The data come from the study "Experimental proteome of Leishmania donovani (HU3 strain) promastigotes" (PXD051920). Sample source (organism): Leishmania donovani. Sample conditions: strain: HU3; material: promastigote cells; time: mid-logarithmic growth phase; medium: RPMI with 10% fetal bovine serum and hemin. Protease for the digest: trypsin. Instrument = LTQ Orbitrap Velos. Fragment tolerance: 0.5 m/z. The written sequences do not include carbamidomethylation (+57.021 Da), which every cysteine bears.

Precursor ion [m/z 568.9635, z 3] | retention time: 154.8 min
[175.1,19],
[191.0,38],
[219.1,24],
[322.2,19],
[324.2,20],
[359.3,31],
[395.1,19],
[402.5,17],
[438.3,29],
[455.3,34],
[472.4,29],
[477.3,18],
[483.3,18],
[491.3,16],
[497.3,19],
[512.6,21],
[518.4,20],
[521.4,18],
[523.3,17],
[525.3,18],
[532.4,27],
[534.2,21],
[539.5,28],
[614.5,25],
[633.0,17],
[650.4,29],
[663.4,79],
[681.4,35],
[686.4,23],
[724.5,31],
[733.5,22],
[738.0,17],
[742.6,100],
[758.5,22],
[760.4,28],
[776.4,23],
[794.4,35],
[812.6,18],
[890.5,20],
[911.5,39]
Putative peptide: VINQILTEMDGMNVK
How sure: 0.90
Lower-ranked matches: n/a
PTMs: none | Molecular formula: C72H125N19O24S2 | Mass error: +5.9 ppm | Share of listed intensity explained: 30% | Cleavages seen: 5 of 14 | Order taken from the database: V1-Q4, T7-E8, D10-G11, M12-K15
Peak labels:
438.3  b4-NH3
455.3  b4
491.3  y4
512.6  y9++ or b9-H2O++
663.4  y6
681.4  b6
738.0  y13-H2O++
776.4  y7-H2O
794.4  y7
911.5  b8